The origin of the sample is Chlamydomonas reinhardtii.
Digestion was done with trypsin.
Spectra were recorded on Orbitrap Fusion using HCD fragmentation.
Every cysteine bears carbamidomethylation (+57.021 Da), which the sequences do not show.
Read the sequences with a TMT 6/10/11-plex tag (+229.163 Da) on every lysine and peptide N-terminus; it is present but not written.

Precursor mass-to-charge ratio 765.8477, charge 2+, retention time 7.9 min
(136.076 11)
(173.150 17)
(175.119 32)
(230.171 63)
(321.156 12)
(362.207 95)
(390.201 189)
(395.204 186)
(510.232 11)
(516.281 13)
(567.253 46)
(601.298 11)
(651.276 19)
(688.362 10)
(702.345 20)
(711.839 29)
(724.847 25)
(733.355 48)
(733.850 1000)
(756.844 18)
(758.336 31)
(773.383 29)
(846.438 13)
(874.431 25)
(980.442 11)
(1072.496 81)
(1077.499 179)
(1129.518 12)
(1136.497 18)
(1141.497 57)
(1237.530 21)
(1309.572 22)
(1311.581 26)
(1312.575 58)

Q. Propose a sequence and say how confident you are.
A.
1. CPGGTATM[Oxidation]DGYR - 99%

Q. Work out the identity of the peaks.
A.
m/z 136.08: imm Y
m/z 175.12: y1
m/z 230.17: cleaved tag
m/z 321.16: y2-NH3
m/z 362.21: a1
m/z 390.20: b1
m/z 395.20: y3
m/z 510.23: y4
m/z 516.28: a3
m/z 601.30: b4
m/z 702.35: b5
m/z 733.85: precursor-CH4SO(2+)
m/z 756.84: precursor-H2O(2+)
m/z 773.38: b6
m/z 846.44: a7
m/z 874.43: b7
m/z 980.44: y10-CH4SO
m/z 1072.50: b9-CH4SO
m/z 1077.50: y11-CH4SO
m/z 1129.52: b10-CH4SO
m/z 1136.50: b9
m/z 1141.50: y11

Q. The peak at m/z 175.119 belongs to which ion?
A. Peak m/z 175.119 -> y1: the last residue (R), charge 1+.